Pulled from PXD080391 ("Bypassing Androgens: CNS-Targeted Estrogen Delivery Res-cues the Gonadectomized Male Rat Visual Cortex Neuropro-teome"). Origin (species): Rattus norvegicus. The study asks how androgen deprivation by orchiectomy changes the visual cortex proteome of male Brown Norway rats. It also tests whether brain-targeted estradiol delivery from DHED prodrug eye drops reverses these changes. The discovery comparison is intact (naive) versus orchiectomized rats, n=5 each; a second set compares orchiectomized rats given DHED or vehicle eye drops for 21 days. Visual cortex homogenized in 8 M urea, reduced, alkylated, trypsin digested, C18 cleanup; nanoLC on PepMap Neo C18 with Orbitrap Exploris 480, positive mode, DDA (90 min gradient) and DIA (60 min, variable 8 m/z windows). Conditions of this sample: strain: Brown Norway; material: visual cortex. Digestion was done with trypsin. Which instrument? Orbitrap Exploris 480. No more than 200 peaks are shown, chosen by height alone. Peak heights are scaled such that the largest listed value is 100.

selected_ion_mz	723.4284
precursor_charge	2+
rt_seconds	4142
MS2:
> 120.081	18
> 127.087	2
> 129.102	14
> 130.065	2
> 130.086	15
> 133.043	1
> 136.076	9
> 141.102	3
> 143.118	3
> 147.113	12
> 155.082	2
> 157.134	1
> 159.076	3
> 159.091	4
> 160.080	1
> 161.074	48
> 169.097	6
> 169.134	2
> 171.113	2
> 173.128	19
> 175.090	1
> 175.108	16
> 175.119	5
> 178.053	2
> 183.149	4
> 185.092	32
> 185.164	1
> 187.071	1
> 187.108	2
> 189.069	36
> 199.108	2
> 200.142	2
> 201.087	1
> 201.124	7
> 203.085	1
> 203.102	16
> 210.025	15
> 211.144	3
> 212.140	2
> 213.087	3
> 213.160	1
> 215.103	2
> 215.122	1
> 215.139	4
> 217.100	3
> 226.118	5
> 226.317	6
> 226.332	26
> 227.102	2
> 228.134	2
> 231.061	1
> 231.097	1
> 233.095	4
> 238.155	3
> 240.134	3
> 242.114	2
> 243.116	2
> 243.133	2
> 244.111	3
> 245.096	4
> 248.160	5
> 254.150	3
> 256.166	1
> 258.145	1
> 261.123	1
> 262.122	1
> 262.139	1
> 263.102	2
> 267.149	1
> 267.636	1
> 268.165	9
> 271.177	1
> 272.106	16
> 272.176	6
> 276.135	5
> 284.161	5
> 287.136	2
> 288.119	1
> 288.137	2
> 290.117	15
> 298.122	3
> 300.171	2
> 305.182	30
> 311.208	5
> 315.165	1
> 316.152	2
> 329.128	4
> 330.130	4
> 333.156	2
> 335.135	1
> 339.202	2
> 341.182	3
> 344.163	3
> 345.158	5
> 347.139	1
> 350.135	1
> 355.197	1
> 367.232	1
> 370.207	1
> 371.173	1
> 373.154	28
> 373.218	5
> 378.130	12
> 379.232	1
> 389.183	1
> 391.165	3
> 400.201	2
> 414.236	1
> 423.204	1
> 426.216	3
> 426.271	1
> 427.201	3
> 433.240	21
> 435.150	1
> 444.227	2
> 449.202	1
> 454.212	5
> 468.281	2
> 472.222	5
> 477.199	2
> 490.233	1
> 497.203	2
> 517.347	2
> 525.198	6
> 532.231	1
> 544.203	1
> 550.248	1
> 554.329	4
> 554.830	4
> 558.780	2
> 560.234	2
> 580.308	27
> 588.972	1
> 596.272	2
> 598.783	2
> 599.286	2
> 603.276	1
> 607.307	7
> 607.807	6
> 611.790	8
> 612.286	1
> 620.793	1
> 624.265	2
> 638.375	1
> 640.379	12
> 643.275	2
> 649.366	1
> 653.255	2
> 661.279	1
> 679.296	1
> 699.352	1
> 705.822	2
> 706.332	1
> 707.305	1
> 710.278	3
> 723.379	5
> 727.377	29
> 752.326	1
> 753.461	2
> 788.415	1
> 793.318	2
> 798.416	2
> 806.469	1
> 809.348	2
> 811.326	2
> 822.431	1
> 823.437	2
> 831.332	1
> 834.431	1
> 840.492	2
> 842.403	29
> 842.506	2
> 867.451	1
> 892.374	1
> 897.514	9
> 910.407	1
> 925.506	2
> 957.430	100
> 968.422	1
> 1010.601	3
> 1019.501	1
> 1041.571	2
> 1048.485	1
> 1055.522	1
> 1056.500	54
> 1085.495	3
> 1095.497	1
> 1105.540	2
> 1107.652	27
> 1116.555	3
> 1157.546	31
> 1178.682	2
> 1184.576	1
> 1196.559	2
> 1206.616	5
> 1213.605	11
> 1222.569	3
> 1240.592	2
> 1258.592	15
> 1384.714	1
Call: LGPAPLGSLPAVPTR
Assignment confidence: 0.90
Also possible: nothing close
Modifications: none
Chemical formula: C66H112N18O18
Calculated mass: 1444.8402 Da
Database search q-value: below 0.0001
Organism: Rattus norvegicus
Neutral mass: 1444.842 Da
Order not fixed by the main ion series: L1-G2, P10-V12, P13-T14
Explained peaks:
143.118 a2
171.113 b2
175.119 y1
268.165 b3
311.208 a4
339.202 b4
373.218 y3
554.329 y11++
554.830 y11++ iso1
638.375 y13++
640.379 y6
753.461 y7
806.469 b9
840.492 y8
897.514 y9
1010.601 y10
1107.652 y11
1178.682 y12